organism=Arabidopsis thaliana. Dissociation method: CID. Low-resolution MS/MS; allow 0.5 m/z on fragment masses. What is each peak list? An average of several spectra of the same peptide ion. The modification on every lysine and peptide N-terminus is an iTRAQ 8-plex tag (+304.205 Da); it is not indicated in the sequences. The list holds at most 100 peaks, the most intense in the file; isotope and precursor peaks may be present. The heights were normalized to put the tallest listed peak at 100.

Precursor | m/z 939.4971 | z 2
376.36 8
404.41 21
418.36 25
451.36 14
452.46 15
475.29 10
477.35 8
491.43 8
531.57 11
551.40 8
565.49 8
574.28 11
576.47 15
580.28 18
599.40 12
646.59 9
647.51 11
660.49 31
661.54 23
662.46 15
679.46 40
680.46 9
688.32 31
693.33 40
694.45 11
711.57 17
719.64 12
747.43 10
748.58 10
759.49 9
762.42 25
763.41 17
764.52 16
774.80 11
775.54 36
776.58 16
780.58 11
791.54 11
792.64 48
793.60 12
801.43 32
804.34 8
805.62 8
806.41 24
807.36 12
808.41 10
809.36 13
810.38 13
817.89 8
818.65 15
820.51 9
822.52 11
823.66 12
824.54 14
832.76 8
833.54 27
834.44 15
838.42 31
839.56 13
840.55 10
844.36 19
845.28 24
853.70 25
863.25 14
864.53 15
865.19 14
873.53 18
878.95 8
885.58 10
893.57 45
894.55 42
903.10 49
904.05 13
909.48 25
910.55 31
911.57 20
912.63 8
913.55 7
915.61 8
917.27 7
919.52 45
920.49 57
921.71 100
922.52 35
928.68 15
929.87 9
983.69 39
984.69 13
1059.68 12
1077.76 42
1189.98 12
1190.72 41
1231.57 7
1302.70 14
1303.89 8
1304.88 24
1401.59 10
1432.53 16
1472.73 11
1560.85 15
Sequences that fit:
1. TAVATDTILNQQGQN [90%]
Modifications: only the fixed ones | Monoisotopic mass: 1876.9797 Da | From protein: ATP synthase subunit alpha, chloroplastic (atpA, P56757) | Location: 177-191 | Taxon: Arabidopsis thaliana | Order not fixed by the main ion series: D6-I8, G13-N15
Fragment assignments: y5 574.28, y6 688.32, y7 801.43, y11 1231.57, y12 1302.70, y13 1401.59, y14 1472.73, b2 477.35, b3 576.47, b4 647.51, b5 748.58, b8 1077.76, b9 1190.72, b10 1304.88, b12 1560.85, b8-H2O 1059.68, y12 iso1 1303.89